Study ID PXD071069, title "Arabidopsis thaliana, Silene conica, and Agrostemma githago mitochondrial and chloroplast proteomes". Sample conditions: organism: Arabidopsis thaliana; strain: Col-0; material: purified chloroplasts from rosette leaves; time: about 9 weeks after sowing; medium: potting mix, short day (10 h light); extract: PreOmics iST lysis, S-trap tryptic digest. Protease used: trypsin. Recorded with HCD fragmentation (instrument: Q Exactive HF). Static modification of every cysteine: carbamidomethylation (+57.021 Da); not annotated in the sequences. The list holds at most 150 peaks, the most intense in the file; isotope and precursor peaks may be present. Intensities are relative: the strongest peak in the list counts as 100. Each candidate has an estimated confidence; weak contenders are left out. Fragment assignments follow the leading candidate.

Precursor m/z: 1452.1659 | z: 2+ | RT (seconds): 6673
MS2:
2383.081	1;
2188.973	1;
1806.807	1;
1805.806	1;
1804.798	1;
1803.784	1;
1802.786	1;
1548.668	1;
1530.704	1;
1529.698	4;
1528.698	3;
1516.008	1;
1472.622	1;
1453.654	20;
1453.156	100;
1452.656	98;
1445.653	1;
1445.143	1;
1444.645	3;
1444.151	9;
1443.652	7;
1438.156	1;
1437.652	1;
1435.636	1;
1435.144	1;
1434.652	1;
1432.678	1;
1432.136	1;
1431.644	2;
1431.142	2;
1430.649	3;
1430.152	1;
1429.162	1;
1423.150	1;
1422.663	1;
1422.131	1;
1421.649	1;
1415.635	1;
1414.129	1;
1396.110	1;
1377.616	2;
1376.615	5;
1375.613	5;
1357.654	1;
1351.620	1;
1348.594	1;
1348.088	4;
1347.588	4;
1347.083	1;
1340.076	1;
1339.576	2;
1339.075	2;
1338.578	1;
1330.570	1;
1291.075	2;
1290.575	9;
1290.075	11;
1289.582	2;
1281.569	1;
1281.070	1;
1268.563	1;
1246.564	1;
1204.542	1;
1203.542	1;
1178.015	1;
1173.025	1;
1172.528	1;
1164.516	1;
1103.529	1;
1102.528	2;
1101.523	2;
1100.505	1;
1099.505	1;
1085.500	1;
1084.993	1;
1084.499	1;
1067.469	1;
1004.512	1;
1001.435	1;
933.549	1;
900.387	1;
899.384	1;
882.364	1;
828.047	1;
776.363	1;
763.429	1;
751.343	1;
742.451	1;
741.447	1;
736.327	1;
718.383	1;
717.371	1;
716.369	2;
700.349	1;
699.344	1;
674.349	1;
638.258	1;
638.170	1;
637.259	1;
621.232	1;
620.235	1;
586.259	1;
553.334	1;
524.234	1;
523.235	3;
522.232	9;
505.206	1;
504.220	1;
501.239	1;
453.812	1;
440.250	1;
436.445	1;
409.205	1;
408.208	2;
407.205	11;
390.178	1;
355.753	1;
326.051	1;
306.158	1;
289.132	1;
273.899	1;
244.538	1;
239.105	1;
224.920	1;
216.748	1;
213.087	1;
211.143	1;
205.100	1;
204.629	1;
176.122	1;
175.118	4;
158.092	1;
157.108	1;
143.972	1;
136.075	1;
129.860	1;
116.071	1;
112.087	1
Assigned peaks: 175.118 is y1 +R, 306.158 is y2 +M, 407.205 is y3 +T, 522.232 is y4 +D, 637.259 is y5 +D, 736.327 is y6 +V, 899.384 is y7 +Y, 1099.505 is y9 +VT, 1375.613 is y11 +FE, 1802.786 is y16, 1172.528 is y21^2+, 1289.582 is y23^2+ +SF, 1347.083 is y24^2+ +D, 211.143 is b2 +LP, 716.369 is b6, 1101.523 is b10, 1528.698 is b15, 1084.499 is b20^2+, 157.108 is y1-18, 158.092 is y1-17, 289.132 is y2-17, 390.178 is y3-17, 504.220 is y4-18, 505.206 is y4-17, 620.235 is y5-17, 882.364 is y7-17, 1472.622 is y12-18, 1281.070 is y23-17^2+, 1338.578 is y24-17^2+, 699.344 is b6-17, 1443.652 is p-17^2+, 213.087 is int(PD), 112.087 is Imm-R-17, 136.075 is Imm-Y, 176.122 is y1 isotope, 408.208 is y3 isotope, 523.235 is y4 isotope, 524.234 is y4 2nd isotope, 638.258 is y5 isotope, 700.349 is b6-17 isotope, 717.371 is b6 isotope, 900.387 is y7 isotope, 1084.993 is b20^2+ isotope, 1085.500 is b20^2+ 2nd isotope, 1100.505 is y9 isotope, 1102.528 is b10 isotope, 1103.529 is b10 2nd isotope, 1173.025 is y21^2+ isotope, 1281.569 is y23-17^2+ isotope, 1376.615 is y11 isotope, 1377.616 is y11 2nd isotope, 1444.151 is p-17^2+ isotope, 1444.645 is p-17^2+ 2nd isotope, 1445.143 is p-17^2+ 3rd isotope, 1529.698 is b15 isotope, 1530.704 is b15 2nd isotope, 1803.784 is y16 isotope, 1804.798 is y16 2nd isotope, 1805.806 is y16 3rd isotope
Putative peptide: LPDSFRPSSNPGTGDFEVTYVDDTMR
Reliability: very strong, 99%
Mods: none; Elemental formula: C125H187N33O45S; Intensity explained: 25%; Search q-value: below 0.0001